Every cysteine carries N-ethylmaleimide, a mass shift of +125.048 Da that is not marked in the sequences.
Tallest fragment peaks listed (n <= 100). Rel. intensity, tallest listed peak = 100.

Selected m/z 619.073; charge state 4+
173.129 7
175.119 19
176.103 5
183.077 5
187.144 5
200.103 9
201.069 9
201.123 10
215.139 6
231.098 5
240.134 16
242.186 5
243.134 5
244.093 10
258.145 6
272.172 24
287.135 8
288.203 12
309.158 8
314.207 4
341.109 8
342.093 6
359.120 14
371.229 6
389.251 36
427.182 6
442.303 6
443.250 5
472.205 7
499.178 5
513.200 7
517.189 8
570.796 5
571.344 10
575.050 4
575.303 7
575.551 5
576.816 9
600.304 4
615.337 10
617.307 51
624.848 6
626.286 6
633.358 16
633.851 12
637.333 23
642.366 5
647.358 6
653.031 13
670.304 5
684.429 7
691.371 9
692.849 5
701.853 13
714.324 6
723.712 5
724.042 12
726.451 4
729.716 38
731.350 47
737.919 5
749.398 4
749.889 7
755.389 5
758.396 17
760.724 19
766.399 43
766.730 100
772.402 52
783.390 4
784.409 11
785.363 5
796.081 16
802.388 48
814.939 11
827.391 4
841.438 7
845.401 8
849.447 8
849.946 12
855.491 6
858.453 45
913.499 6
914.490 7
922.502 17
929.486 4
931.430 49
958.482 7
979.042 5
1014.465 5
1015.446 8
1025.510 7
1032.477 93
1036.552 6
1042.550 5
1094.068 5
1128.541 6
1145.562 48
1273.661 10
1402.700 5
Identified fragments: 175.12 [y1], 288.20 [y2], 389.25 [y3], 617.31 [y4], 309.16 [y4(2+)], 731.35 [y5], 802.39 [y6], 931.43 [y7], 1032.48 [y8], 1145.56 [y9], 1273.66 [y10], 637.33 [y10(2+)], 1402.70 [y11], 701.85 [y11(2+)], 758.40 [y12(2+)], 814.94 [y13(2+)], 858.45 [y14(2+)], 922.50 [y15(2+)], 615.34 [y15(3+)], 979.04 [y16(2+)], 653.03 [y16(3+)], 1036.55 [y17(2+)], 691.37 [y17(3+)], 1094.07 [y18(2+)], 729.72 [y18(3+)], 772.40 [y19(3+)], 796.08 [y20(3+)], 287.14 [b3], 517.19 [b5], 845.40 [b8], 958.48 [b9], 714.32 [y5-NH3], 785.36 [y6-NH3], 1014.47 [y8-H2O], 1015.45 [y8-NH3], 1128.54 [y9-NH3], 692.85 [y11-H2O(2+)], 749.89 [y12-NH3(2+)], 849.45 [y14-H2O(2+)], 849.95 [y14-NH3(2+)], 913.50 [y15-H2O(2+)], 499.18 [b5-H2O], 827.39 [b8-H2O], 173.13 [int SL-CO], 187.14 [int LT-CO], 200.10 [int AQ], 201.12 [int SL], 215.14 [int LT], 231.10 [int TE], 240.13 [int EK-H2O], 242.19 [int LK], 243.13 [int LE], 244.09 [int QD], 258.15 [int EK], 314.21 [int SLL], 359.12 [int QDD], 371.23 [int LEK], 442.30 [int LKSL], 443.25 [int SLLE], 472.21 [int QDDL]
Likeliest peptide: SAQDDLKSLLEKLTEANCTIR (confidence 99%)
Modified residues: only the fixed ones; Matched intensity: 69%; Cleavages seen: 20 of 20; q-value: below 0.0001; Order not fixed by the main ion series: none

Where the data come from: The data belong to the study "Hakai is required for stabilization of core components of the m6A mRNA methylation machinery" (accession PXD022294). The sample was taken from Drosophila melanogaster. Recorded for this sample: strain: S2R+; material: cells; genotype: control knockdown (lacZ dsRNA). Proteins were subjected to digestion with trypsin. Fragmentation: HCD; instrument: Q Exactive Plus.